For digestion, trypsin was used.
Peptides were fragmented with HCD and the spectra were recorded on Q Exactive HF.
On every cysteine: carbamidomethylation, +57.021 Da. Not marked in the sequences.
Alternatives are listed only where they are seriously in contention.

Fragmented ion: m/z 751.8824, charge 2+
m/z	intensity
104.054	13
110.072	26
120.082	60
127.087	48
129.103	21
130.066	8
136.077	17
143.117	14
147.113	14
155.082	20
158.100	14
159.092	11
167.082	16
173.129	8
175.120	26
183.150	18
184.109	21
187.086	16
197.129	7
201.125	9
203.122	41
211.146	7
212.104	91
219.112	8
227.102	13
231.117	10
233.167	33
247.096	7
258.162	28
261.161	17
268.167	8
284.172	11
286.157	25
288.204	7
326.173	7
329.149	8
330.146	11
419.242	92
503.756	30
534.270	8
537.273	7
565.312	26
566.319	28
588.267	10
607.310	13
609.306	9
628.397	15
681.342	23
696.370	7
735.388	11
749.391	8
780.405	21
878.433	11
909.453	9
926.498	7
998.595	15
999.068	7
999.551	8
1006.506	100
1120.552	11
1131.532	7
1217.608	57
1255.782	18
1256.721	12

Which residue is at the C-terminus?
R, that is, arginine.

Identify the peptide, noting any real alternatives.
VWPNPEVFDPFR
Reliability: 0.99

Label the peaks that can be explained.
120.082 [imm. F] | 159.092 [imm. W] | 175.120 [y(1)] | 258.162 [a(2)] | 286.157 [b(2)] | 326.173 [internal-PEV] | 419.242 [y(3)] | 503.756 [y(8)(2+)] | 534.270 [y(4)] | 537.273 [internal-PNPEV] | 588.267 [internal-PEVFD] | 609.306 [y(10)(2+)] | 681.342 [y(5)] | 780.405 [y(6)] | 909.453 [y(7)] | 1006.506 [y(8)] | 1120.552 [y(9)] | 1217.608 [y(10)]

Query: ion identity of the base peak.
The peak at m/z 1006.506 is y(8): the last 8 residues (PEVFDPFR), charge 1+.